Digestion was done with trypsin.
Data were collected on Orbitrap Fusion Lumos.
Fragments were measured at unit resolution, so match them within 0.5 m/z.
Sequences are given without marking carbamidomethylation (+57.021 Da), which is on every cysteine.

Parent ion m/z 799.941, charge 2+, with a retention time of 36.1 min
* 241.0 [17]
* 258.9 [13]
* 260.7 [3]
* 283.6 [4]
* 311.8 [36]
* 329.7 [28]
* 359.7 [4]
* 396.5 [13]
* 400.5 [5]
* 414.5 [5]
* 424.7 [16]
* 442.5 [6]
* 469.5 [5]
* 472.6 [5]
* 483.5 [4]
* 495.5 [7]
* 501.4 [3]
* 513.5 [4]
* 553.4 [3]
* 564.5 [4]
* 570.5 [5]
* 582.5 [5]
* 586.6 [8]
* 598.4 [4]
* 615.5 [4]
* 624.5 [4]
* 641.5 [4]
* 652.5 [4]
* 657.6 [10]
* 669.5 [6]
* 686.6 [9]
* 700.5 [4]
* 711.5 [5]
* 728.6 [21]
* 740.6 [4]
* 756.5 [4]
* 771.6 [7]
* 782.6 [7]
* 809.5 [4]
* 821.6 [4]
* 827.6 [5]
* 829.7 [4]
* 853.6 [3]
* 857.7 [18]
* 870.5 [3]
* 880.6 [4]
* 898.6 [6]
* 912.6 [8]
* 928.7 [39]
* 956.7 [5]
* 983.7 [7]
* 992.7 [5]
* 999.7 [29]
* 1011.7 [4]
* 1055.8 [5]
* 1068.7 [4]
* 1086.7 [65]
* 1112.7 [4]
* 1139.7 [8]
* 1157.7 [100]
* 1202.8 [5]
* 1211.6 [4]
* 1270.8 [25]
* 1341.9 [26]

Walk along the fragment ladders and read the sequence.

A neutral mass of 1597.867 Da follows from the precursor at m/z 799.941 with charge 2+.

y series, reading in from the C-terminus, initial value water plus a proton (19.018):
y 472.6: +453.6 = unidentified residues
y 586.6: +114.0 = N
y 657.6: +71.0 = A
y 728.6: +71.0 = A
y 857.7: +129.1 = E
y 928.7: +71.0 = A
y 999.7: +71.0 = A
y 1086.7: +87.0 = S
y 1157.7: +71.0 = A
y 1270.8: +113.1 = L/I
y 1341.9: +71.1 = A
Last y -> MH+ (whole peptide): 257.0 = perhaps A + W, or C(+57.02) + P, or E + K/Q, or R + T (order unknown)

We read the b series from the N-terminus, starting from a proton (1.007):
b 442.5: +441.5 = unidentified residues
b 513.5: +71.0 = A

The steps fix [257.0]ALASAAEAAN[453.6], where a mass stands for residues that they leave open. L is written for L/I.

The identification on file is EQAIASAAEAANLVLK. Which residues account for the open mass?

- EQ: calculated 257.101, observed 257.0
- LVLK: calculated 453.332, observed 453.6
Whole peptide: calculated 1597.868 Da, measured 1597.867.

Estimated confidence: 99%
Assignments: 1157.7 y12+, 1086.7 y11+, 928.7 y9+, 999.7 y10+, 1341.9 y14+, 1270.8 y13+, 728.6 y7+, 857.7 y8+, 657.6 y6+, 1139.7 y12-H2O+, 586.6 y5+, 495.5 b5-H2O+, 442.5 b4+, 472.6 y4+, 711.5 y7-NH3+, 582.5 b6-H2O+, 1068.7 y11-H2O+, 513.5 b5+, 853.6 b9-H2O+